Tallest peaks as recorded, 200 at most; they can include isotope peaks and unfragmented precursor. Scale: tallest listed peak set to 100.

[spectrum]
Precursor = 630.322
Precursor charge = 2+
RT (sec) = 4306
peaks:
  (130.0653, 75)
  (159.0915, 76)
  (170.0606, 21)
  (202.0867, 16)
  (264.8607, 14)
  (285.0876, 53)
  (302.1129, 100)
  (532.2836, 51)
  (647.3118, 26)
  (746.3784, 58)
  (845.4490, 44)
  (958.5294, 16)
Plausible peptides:
* WDIVVDTAGQR (0.99)
Modified residues: none; Elemental formula: C55H86N16O18; Calculated monoisotopic mass: 1258.6306 Da; Intensity explained: 67%; Bond coverage: 5 of 10; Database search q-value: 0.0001; Measured neutral mass: 1258.629 Da; Stretches of unproven order: W1-D2, T7-R11
What each peak is: 159.0915 Imm-W, 302.1129 b2, 532.2836 y5, 647.3118 y6, 746.3784 y7, 845.4490 y8, 958.5294 y9

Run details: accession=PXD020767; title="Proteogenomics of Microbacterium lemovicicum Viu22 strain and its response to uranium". Sample species: Microbacterium sp. LEw-1055. Sample conditions: strain: Viu22. The digest was prepared with trypsin. Instrument | Q Exactive HF.